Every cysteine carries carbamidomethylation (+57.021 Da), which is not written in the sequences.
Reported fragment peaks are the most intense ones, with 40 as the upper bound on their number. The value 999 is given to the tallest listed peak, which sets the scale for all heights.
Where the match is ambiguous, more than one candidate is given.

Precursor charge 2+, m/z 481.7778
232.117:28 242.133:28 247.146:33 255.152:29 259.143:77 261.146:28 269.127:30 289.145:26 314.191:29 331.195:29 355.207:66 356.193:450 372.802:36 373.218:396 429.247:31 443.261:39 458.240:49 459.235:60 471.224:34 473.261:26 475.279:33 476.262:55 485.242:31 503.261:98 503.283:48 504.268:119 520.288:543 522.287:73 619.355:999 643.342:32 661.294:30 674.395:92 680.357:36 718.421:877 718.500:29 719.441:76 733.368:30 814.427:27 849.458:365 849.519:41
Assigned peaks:
| m/z | ion |
|---|---|
| 373.218 | y3 +PTR |
| 520.288 | y4 +F |
| 619.355 | y5 +V |
| 718.421 | y6 +V |
| 849.458 | y7 +M |
| 443.261 | b4 |
| 259.143 | y2-NH3 |
| 355.207 | y3-H2O |
| 356.193 | y3-NH3 |
| 503.261 | y4-NH3 |
| 473.261 | p-NH3 2+ |
Best hit: LMVVFPTR (prob. 0.99)
Modifications: none | Monoisotopic mass: 961.5419 Da | Intensity explained: 76% | Cleavages seen: 5 of 7 | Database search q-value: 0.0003 | From protein: Cystein proteinase inhibitor protein salarin (salarin, Q70SU8) | Protein positions: 178-185 | Precursor neutral mass: 961.541 Da | Residues the ladder does not order: P6-R8

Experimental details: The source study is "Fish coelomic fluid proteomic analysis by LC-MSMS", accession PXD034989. The proteins underwent trypsin digestion. Instrument: timsTOF Pro.